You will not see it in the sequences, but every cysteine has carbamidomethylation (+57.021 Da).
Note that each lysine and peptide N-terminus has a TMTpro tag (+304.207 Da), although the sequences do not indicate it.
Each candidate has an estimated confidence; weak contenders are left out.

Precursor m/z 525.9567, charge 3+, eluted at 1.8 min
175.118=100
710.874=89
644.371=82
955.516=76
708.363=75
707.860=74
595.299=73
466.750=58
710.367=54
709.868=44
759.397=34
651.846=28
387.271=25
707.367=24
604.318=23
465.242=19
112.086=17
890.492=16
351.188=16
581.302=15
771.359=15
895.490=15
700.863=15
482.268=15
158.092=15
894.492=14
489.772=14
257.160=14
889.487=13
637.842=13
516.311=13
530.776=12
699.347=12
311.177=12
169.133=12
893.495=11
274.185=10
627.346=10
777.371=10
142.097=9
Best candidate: CRPVN[Deamidated]QEIVR (near certain)
PTMs: deamidation on N5
Elemental formula: C60[13C]7H115N19[15N]2O20S
Error: -2.6 ppm
Backbone bonds with an ion: 8 of 9
Protein: Basement membrane-specific heparan sulfate proteoglycan core protein (HSPG2, P98160)
Residues: 869-878
Taxon: Homo sapiens
Peak assignments: 175.118 is y1 | 274.185 is y2 | 387.271 is y3 | 516.311 is y4 | 644.371 is y5 | 759.397 is y6 | 955.516 is y8 | 465.242 is b1 | 311.177 is b2^2 | 466.750 is b5^2 | 530.776 is b6^2 | 595.299 is b7^2 | 651.846 is b8^2 | 158.092 is y1-17 | 257.160 is y2-17 | 627.346 is y5-17 | 604.318 is b2-17 | 351.188 is b3-17^2 | 112.086 is Imm-R-17

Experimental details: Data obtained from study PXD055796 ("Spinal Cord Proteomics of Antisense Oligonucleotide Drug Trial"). The sample derives from Homo sapiens. Experimental condition: run type: fraction series; material: spinal cord tissue; extract: high-pH reversed-phase peptide fraction; fraction: 55. Proteolytic enzyme: trypsin. Precursors were fragmented using HCD; instrument: Orbitrap Astral.